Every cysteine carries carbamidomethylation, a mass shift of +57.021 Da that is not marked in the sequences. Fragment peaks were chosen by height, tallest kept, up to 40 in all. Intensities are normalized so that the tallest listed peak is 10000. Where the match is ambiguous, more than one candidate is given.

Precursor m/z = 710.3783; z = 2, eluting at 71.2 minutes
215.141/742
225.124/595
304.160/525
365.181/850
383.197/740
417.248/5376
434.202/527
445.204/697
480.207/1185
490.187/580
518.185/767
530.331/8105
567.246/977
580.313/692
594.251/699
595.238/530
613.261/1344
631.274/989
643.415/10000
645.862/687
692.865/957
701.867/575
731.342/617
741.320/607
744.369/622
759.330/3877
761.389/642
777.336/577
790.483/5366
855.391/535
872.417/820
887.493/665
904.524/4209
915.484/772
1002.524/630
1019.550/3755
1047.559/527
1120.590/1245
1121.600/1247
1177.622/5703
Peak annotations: y2+ +ER at 304.160 | y3+ +I at 417.248 | y4+ +I at 530.331 | y5+ +I at 643.415 | y6+ +F at 790.483 | y7+ +N at 904.524 | y8+ +D at 1019.550 | y9+ +T at 1120.590 | y10+ +G at 1177.622 | y11++ +L at 645.862 | b7+ at 777.336 | y7-NH3+ at 887.493 | y8-NH3+ at 1002.524 | y10-H2O++ at 580.313 | b2-H2O+ at 225.124 | b4-H2O+ at 383.197 | b7-H2O+ at 759.330 | b8-H2O+ at 872.417 | a2+ at 215.141 | parent-NH3++ at 701.867 | y9+ 13C at 1121.600
Best match: ELGTDNFIIIER (99%)
Mods: none
Molecular formula: C63H102N16O21
Precursor error: +1.1 ppm
Intensity explained: 80%
Cleavages seen: 10 of 11
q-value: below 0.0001
Order not shown by the fragments: E11-R12

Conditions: The biological source of the sample is Adineta vaga. The sample: material: whole animal soluble protein extract. The peptides come from proteins digested with trypsin. Tandem mass spectra were obtained on timsTOF Pro.